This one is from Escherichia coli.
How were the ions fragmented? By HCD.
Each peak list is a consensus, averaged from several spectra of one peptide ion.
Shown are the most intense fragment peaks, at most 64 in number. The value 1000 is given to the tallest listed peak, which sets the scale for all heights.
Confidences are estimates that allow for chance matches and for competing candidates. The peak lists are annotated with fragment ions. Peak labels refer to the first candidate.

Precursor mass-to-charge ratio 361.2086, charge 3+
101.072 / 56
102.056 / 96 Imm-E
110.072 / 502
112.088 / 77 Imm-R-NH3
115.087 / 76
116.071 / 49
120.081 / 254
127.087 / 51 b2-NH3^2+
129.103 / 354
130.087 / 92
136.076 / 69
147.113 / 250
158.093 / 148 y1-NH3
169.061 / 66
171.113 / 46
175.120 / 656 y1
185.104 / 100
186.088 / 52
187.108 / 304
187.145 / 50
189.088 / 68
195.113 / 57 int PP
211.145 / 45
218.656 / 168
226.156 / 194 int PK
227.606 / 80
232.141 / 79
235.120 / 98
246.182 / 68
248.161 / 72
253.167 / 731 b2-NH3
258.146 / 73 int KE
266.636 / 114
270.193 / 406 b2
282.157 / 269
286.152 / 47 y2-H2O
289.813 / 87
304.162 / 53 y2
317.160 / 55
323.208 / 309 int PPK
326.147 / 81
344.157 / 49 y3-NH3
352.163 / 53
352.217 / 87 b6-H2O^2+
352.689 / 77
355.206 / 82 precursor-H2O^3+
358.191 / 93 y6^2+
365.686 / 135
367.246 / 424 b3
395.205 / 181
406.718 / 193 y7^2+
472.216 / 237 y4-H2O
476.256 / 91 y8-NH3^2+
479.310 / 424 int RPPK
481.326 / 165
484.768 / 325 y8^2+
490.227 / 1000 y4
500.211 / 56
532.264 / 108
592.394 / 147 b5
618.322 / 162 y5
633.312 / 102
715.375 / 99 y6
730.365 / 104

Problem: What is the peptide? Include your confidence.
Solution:
1. IRPPKEGER: 0.99